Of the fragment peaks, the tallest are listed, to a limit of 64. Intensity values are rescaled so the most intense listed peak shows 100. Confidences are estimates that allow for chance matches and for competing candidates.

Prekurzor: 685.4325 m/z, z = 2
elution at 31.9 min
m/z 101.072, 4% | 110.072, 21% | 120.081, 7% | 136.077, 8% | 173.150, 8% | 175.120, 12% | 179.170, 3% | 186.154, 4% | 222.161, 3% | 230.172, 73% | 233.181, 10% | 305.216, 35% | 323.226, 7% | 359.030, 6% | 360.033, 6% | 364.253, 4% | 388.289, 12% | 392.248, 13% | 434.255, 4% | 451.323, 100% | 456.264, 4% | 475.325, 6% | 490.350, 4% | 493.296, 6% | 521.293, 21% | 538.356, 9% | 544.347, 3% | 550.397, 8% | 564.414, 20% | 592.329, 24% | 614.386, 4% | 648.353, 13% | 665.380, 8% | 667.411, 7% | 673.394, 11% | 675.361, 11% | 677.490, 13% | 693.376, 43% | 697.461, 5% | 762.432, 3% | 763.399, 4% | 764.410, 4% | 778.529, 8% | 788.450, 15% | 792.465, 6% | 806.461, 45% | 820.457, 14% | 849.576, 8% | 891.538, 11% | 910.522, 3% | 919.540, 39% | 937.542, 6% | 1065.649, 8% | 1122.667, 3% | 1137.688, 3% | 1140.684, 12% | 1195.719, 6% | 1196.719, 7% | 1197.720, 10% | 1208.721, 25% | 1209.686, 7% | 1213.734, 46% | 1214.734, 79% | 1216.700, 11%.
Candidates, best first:
  (tmtpro)-SEATLIK(tmtpro) (very high)
Modified residues: a TMTpro tag on the N-terminus and a TMTpro tag on K7; Elemental formula: C49[13C]14H110N10[15N]4O18; Calculated monoisotopic mass: 1368.8474 Da; Precursor mass error: +2.3 ppm; Matched intensity: 41%; Cleavages seen: 6 of 6; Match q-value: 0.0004; Protein match: Disabled homolog 1 (Dab1, P97318); Protein positions: 27-33; Taxon: Mus musculus; Neutral mass: 1368.850 Da; Order not shown by the fragments: none
Peak labels:
m/z 101.072, 4% [none] | 110.072, 21% [none] | 120.081, 7% [none] | 136.077, 8% [none] | 173.150, 8% [none] | 175.120, 12% [none] | 179.170, 3% [none] | 186.154, 4% [none] | 222.161, 3% [none] | 230.172, 73% [none] | 233.181, 10% [none] | 305.216, 35% [tag ion] | 323.226, 7% [none] | 359.030, 6% [none] | 360.033, 6% [none] | 364.253, 4% [a1] | 388.289, 12% [none] | 392.248, 13% [b1] | 434.255, 4% [none] | 451.323, 100% [y1] | 456.264, 4% [none] | 475.325, 6% [none] | 490.350, 4% [none] | 493.296, 6% [a2] | 521.293, 21% [b2] | 538.356, 9% [none] | 544.347, 3% [none] | 550.397, 8% [none] | 564.414, 20% [none] | 592.329, 24% [b3] | 614.386, 4% [none] | 648.353, 13% [none] | 665.380, 8% [a4] | 667.411, 7% [none] | 673.394, 11% [none] | 675.361, 11% [b4-H2O] | 677.490, 13% [y3] | 693.376, 43% [b4] | 697.461, 5% [none] | 762.432, 3% [none] | 763.399, 4% [none] | 764.410, 4% [none] | 778.529, 8% [none] | 788.450, 15% [b5-H2O] | 792.465, 6% [none] | 806.461, 45% [b5] | 820.457, 14% [none] | 849.576, 8% [y5] | 891.538, 11% [none] | 910.522, 3% [none] | 919.540, 39% [b6] | 937.542, 6% [none] | 1065.649, 8% [none] | 1122.667, 3% [none] | 1137.688, 3% [none] | 1140.684, 12% [none] | 1195.719, 6% [none] | 1196.719, 7% [none] | 1197.720, 10% [none] | 1208.721, 25% [none] | 1209.686, 7% [none] | 1213.734, 46% [none] | 1214.734, 79% [none] | 1216.700, 11% [none].

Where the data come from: The origin of the sample is Mus musculus. Proteolytic enzyme: trypsin. The instrument used was Orbitrap Fusion Lumos.